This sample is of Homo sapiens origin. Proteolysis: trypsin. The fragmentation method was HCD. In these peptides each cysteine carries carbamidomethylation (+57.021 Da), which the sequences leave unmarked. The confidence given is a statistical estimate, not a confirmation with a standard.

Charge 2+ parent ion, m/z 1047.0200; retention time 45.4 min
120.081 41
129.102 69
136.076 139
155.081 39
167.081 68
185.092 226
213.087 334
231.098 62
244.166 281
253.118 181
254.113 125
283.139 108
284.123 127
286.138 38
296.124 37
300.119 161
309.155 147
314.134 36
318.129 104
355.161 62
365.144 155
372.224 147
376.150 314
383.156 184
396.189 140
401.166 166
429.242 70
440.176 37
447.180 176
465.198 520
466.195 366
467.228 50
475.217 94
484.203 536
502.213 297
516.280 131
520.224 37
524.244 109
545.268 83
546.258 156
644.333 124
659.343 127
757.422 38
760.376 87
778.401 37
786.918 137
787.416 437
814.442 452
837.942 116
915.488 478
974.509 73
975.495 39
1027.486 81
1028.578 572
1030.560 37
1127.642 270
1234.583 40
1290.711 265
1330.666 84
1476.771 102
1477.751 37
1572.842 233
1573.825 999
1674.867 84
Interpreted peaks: 1573.83 y15, 1028.58 y10, 915.49 y9, 814.44 y8, 787.42 y15++, 502.21 b5-H2O, 244.17 y2, 1127.64 y11, 1290.71 y12, 401.17 b4-H2O, 300.12 b3-H2O, 546.26 internal PGQ(deam)YV, 372.22 y3, 136.08 Imm-Y, 516.28 y5, 284.12 internal PGQ(deam), 659.34 internal PGQ(deam)YVL, 644.33 y6, 837.94 y16++, 283.14 internal GQP, 318.13 b3, 1476.77 y14, 1674.87 y16, 429.24 y4, 129.10 y1-H2O, 155.08 internal PG, 757.42 y7, 520.22 b5, 778.40 y15-H2O++
Candidate: ESTTTPGQ(deam)YVLTGLQSGQPK
Estimated probability: 0.95
Modifications: deamidation on Q8 | Bond coverage: 15 of 19 | Protein: SHC-transforming protein 1 (SHC1, P29353) | Protein's organism: Homo sapiens | Precursor neutral mass: 2092.025 Da | Order not fixed by the main ion series: E1-T3, G7-Q8, P19-K20